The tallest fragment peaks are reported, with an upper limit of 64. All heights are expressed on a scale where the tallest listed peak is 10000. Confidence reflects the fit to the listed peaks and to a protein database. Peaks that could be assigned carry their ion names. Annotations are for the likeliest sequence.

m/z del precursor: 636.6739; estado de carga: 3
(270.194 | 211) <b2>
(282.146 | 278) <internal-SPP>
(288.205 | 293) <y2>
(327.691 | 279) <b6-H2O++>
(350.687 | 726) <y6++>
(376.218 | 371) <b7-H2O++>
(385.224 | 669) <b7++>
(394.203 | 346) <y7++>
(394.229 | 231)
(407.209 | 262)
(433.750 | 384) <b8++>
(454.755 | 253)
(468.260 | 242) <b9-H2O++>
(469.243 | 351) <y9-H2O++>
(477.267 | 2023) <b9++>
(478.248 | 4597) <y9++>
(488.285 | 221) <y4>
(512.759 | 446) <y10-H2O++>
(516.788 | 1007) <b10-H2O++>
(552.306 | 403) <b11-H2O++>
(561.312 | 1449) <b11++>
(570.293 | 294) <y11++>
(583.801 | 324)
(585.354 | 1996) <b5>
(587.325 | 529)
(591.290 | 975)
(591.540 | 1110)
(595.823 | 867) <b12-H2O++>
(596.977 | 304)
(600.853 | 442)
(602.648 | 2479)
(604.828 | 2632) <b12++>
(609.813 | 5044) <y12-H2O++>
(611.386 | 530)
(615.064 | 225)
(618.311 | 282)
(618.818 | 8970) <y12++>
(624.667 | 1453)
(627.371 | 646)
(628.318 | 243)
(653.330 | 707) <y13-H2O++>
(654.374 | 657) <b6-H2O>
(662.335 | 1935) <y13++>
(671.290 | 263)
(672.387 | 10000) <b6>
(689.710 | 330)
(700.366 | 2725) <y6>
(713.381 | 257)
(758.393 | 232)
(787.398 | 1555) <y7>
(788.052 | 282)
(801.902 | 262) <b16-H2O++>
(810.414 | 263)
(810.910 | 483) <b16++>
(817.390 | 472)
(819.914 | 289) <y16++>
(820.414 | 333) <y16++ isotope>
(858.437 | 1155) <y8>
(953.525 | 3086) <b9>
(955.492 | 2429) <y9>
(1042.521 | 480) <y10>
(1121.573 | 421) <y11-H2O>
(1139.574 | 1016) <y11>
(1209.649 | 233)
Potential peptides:
#1 RLPAFSPPSPASPDAELR 99%
Modified residues: none; Formula: C85H134N24O26; Precursor mass error: +5.1 ppm; Backbone bonds with an ion: 11 of 17; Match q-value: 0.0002; Taxon: Mus musculus; Neutral mass: 1907.000 Da; Order not shown by the fragments: R1-L2, P3-F5, P13-D14, A15-E16, L17-R18

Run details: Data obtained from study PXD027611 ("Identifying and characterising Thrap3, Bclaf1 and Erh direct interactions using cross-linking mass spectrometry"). Sample species: Mus musculus. The sample: strain: mouse embryonic stem cells; material: nuclear extract; treatment: DSSO cross-linking; extract: anti-ARID1A immunoprecipitation, high-pH reversed-phase fractionated. Digested with trypsin. Mass spectrometer: Orbitrap Fusion Lumos. Fragmentation method: CID.